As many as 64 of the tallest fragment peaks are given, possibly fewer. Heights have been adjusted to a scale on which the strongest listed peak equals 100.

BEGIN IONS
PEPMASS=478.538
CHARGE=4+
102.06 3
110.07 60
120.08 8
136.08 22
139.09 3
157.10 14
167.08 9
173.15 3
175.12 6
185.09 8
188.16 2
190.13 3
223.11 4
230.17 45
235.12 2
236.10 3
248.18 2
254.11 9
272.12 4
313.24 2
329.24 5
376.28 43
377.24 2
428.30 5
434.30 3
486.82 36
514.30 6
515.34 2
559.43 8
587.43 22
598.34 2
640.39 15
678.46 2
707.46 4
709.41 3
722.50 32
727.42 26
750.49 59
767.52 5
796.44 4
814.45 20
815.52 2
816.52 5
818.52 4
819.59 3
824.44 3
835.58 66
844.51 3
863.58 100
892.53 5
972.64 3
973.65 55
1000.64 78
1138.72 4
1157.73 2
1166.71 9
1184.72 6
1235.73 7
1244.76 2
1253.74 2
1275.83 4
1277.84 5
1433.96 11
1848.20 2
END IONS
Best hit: (tmt)-K(tmt)YLHPSSYTK(tmt) (prob. 99%)
Matched intensity: 74%
Bonds covered: 8 of 9
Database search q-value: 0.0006
Fragment assignments:
m/z 110.07: Imm-H
m/z 136.08: Imm-Y
m/z 157.10: PS-CO internal
m/z 167.08: PS-H2O internal
m/z 185.09: PS internal
m/z 230.17: cleaved tag
m/z 235.12: HP internal
m/z 254.11: PSS-H2O internal
m/z 272.12: PSS internal
m/z 376.28: y1
m/z 559.43: a1
m/z 587.43: b1
m/z 640.39: y3
m/z 709.41: y4-H2O
m/z 722.50: a2
m/z 727.42: y4
m/z 750.49: b2
m/z 796.44: y5-H2O
m/z 814.45: y5
m/z 835.58: a3
m/z 863.58: b3
m/z 972.64: a4
m/z 1000.64: b4
m/z 1166.71: b6-H2O
m/z 1184.72: b6
m/z 1253.74: b7-H2O

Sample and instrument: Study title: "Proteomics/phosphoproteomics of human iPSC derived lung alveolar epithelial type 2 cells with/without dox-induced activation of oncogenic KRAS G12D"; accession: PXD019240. Taxon: Homo sapiens. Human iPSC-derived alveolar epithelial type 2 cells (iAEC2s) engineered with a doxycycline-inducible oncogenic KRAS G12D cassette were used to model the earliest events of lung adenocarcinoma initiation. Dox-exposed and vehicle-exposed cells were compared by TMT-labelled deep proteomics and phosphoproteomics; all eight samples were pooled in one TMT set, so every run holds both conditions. Recorded for this sample: strain: iPSC line with NKX2-1 GFP and SFTPC tdTomato reporters; material: iPSC-derived alveolar epithelial type 2 cells; genotype: doxycycline-inducible KRAS G12D in AAVS1; extract: whole proteome; tmt mix: doxycycline vs vehicle. Cleaved with trypsin. Mass spectrometer used: Q Exactive HF-X. Charge deconvolution was applied to those fragments whose charge was readable.